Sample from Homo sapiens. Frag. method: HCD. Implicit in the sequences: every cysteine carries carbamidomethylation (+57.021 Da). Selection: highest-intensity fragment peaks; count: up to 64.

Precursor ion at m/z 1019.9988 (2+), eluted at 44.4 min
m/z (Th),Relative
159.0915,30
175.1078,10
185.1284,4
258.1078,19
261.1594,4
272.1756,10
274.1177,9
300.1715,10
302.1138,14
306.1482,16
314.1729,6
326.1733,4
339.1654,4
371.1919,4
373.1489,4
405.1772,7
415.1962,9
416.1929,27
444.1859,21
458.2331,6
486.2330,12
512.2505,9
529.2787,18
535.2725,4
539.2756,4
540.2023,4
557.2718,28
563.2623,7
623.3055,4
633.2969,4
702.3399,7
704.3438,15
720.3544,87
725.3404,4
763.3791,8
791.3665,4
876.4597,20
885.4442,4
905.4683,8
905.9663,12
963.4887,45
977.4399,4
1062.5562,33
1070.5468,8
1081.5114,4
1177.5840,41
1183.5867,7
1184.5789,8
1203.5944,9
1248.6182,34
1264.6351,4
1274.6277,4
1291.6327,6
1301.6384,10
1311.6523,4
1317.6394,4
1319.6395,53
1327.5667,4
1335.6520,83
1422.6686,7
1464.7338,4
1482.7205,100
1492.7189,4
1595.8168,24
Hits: {"AADWLFSADVSRPPGSTVY": "99%"}
Elemental formula: C93H135N23O29
Monoisotopic mass: 2037.9796 Da
Mass error: +1.7 ppm
Share of listed intensity explained: 81%
Bonds covered: 11 of 18
Species: Homo sapiens
Observed mass: 2037.983 Da
Ion assignments:
1482.7205	y14+
720.3544	y7+
1335.6520	y13+
1319.6395	b12+
963.4887	y9+
1177.5840	y11+
1248.6182	y12+
1062.5562	y10+
159.0915	imm(W)
557.2718	b5+
416.1929	a4+
1595.8168	y15+
444.1859	b4+
876.4597	y8+
258.1078	b3+
529.2787	a5+
704.3438	b6+
302.1138	int(DW)
486.2330	int(ADWL)
272.1756	int(WL-CO)
1301.6384	b12-H2O+
300.1715	int(WL)
274.1177	int(DW-CO)
415.1962	int(DWL)
763.3791	a7+
702.3399	y7-H2O+
458.2331	int(DVSR)
791.3665	b7+
1317.6394	y13-H2O+
373.1489	int(ADW)
623.3055	y6+
339.1654	int(PPGS)
977.4399	b9+
261.1594	int(LF)